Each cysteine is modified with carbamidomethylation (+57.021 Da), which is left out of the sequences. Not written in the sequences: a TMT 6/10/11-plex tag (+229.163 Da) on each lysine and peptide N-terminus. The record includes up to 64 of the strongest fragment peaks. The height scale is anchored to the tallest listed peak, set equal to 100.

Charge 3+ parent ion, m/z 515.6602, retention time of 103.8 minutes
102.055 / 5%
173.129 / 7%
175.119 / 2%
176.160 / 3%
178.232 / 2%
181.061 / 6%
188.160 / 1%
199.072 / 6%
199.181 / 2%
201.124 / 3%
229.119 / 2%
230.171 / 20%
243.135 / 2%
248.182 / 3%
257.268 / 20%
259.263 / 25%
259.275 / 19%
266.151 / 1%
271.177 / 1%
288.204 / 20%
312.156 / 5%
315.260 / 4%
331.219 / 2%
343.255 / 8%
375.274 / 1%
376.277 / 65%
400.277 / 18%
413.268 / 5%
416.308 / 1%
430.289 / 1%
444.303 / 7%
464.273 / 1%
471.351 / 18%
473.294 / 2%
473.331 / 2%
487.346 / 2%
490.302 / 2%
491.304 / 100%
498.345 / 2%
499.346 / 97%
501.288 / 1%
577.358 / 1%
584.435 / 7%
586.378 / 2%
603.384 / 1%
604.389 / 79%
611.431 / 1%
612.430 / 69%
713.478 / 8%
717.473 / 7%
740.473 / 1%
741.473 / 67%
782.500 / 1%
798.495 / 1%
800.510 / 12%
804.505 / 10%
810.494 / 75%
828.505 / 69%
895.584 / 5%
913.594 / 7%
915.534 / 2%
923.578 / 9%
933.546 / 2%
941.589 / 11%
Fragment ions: 102.055: immonium E | 173.129: internal SL-28 | 201.124: internal SL | 229.119: internal LD | 230.171: intact tag | 243.135: internal IE | 315.260: a1 | 343.255: b1 | 376.277: y1 | 400.277: b2 | 471.351: a3 | 473.294: y2-18 | 491.304: y2 | 499.346: b3 | 584.435: a4 | 586.378: y3-18 | 604.389: y3 | 612.430: b4 | 713.478: a5 | 717.473: y4 | 741.473: b5 | 800.510: a6 | 804.505: y5 | 810.494: b6-18 | 828.505: b6 | 913.594: a7 | 915.534: y6-18 | 923.578: b7-18 | 933.546: y6 | 941.589: b7
Peptide: IGVIESLLDK
Estimated confidence: 99%
Modified residues: only the fixed ones
Formula: C65[13C]8H127N13[15N]2O20
Theoretical neutral mass: 1543.9591 Da
Explained intensity: 83%
Protein's organism: Bacillus subtilis
Precursor neutral mass: 1543.959 Da

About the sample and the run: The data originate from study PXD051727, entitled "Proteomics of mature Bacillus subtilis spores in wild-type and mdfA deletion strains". The sample was taken from Bacillus subtilis PY79. Digested with trypsin. Instrument: Orbitrap Fusion.